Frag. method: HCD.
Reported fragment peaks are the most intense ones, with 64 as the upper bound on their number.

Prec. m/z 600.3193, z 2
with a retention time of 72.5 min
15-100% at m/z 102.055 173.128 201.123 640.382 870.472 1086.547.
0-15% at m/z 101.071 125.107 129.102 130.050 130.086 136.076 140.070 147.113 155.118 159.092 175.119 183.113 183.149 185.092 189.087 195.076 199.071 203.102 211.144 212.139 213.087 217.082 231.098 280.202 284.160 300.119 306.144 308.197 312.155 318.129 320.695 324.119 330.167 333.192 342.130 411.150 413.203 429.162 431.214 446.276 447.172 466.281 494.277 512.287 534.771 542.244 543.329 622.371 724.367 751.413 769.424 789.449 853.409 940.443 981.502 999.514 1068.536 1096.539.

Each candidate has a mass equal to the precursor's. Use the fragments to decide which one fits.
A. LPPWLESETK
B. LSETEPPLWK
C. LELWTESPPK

B fits best. Counting the matched b and y ions gives 5 for A, 13 for B and 2 for C.

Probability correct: 99%
What each peak is:
m/z 102.055: imm E
m/z 129.102: y1-H2O
m/z 130.086: y1-NH3
m/z 147.113: y1
m/z 159.092: imm W
m/z 173.128: a2
m/z 183.113: b2-H2O
m/z 183.149: PL-CO internal
m/z 189.087: SE-CO internal
m/z 199.071: SE-H2O internal
m/z 201.123: b2
m/z 203.102: ET-CO internal
m/z 211.144: PL internal
m/z 213.087: ET-H2O internal
m/z 217.082: SE internal
m/z 231.098: ET internal
m/z 300.119: SET-H2O internal
m/z 308.197: PPL internal
m/z 312.155: b3-H2O
m/z 318.129: SET internal
m/z 320.695: y5++
m/z 330.167: b3
m/z 333.192: y2
m/z 413.203: b4-H2O
m/z 431.214: b4
m/z 446.276: y3
m/z 447.172: SETE internal
m/z 494.277: PPLW internal
m/z 534.771: y9-H2O++
m/z 542.244: b5-H2O
m/z 543.329: y4
m/z 640.382: y5
m/z 751.413: y6-H2O
m/z 769.424: y6
m/z 870.472: y7
m/z 981.502: y8-H2O
m/z 999.514: y8
m/z 1068.536: y9-H2O
m/z 1086.547: y9